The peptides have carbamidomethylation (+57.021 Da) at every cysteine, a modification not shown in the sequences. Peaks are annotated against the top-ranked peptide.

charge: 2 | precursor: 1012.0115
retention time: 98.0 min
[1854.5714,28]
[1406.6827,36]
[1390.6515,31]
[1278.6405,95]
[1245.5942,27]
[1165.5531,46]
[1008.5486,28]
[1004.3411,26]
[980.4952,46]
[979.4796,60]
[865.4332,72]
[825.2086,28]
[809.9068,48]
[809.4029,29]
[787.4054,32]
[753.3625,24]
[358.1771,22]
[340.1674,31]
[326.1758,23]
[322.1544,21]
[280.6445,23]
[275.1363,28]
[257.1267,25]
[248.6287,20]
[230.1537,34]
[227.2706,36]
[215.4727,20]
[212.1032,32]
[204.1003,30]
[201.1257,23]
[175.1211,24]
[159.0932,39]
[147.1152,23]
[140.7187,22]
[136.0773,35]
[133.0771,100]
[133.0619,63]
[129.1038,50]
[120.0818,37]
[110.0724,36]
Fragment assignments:
- 1278.6405: b10
- 865.4332: b7
- 133.0619: y1
- 979.4796: b8
- 809.9068: b13-NH3^2
- 1165.5531: b9
- 159.0932: imm. W
- 1406.6827: b11
- 136.0773: imm. Y
- 230.1537: b2
- 340.1674: int QQT-H2O
- 204.1003: y2
- 809.4029: b13-H2O^2
- 275.1363: y3
- 257.1267: y3-H2O
- 358.1771: int QQT
Interpretation: TKVCNYVNWIQQTIAAN 99%
Molecular formula: C89H139N25O27S; Calculated monoisotopic mass: 2021.9993 Da; Mass error: +4.5 ppm; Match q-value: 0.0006; Protein: Trypsin (P00761); Location: 215-231; Taxon: Sus scrofa; Observed mass: 2022.008 Da; Specificity: one end was not made by the enzyme; Residues the ladder does not order: T1-K2, V3-V7, Q12-I14

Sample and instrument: The sample was taken from Homo sapiens. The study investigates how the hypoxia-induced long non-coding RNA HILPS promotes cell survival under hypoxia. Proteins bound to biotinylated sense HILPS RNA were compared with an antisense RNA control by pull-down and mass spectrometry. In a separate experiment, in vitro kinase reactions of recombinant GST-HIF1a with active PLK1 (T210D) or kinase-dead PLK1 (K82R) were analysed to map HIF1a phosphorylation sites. Experimental condition: material: RNA pull-down eluate; treatment: bait: biotinylated antisense HILPS RNA (control). The sample was digested using trypsin. Mass spectrometer: Q Exactive. Fragmentation method: HCD.